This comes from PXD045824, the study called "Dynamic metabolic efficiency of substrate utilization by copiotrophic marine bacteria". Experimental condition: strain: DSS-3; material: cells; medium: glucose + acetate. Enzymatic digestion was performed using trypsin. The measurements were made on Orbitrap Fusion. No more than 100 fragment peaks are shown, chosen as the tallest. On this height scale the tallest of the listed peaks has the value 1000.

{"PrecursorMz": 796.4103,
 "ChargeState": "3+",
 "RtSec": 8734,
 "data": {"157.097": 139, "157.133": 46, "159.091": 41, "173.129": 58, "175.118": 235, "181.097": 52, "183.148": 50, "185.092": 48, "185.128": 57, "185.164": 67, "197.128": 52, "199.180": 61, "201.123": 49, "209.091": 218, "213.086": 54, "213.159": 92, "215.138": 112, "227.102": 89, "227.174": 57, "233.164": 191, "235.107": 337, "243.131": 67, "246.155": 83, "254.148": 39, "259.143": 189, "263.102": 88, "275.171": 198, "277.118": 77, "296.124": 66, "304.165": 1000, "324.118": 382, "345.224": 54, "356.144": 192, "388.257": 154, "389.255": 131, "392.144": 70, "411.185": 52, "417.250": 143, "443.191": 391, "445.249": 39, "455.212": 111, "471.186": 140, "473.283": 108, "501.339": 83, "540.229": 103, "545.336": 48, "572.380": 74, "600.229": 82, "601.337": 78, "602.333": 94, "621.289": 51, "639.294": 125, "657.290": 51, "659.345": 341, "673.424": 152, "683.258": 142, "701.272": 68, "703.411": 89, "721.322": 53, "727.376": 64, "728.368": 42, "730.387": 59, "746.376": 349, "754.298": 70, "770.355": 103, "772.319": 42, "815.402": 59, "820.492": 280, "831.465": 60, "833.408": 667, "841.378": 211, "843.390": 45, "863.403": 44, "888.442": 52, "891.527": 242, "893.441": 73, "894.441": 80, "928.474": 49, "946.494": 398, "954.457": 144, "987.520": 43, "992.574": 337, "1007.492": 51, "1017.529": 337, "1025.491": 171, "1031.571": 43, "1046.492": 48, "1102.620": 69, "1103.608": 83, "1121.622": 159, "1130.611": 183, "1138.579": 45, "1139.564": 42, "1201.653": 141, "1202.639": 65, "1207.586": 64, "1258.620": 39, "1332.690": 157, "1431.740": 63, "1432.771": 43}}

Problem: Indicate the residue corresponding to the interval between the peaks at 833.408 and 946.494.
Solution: A residue mass of 113.084, that of leucine or isoleucine (L/I), matches the observed gap of 113.086.

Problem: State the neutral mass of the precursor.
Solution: M = (m/z − 1.00728) × 3 = 2386.209 Da.

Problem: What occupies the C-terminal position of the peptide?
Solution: It is arginine (R).

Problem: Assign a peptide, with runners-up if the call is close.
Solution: GVFIPSPEEVMALALSSGEQVAR, probability 99%

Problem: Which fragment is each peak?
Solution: b_2 = 157.10 | y_1 = 175.12 | y_2 = 246.16 | b_3 = 304.17 | y_3 = 345.22 | internal PEE = 356.14 | a_4 = 389.26 | internal PSPE = 411.19 | b_4 = 417.25 | internal PEEV = 455.21 | y_4 = 473.28 | internal PSPEE = 540.23 | b_6 = 601.34 | internal PSPEEV = 639.29 | internal PEEVMA = 657.29 | y_6 = 659.35 | y_7-H2O = 728.37 | y_7 = 746.38 | y_8-H2O = 815.40 | y_8 = 833.41 | y_9-H2O = 928.47 | y_9 = 946.49 | y_10 = 1017.53 | y_11 = 1130.61 | y_12 = 1201.65 | y_13 = 1332.69
Further peaks fit a co-eluting peptide: IEGNEQFAADVAHEIKNPLASLQSAVGTLR/4 at m/z 795.41, with b_2 = 243.13 | y_5 = 545.34 | y_7 = 703.41 | y_8 = 831.47 | y_11 = 1102.62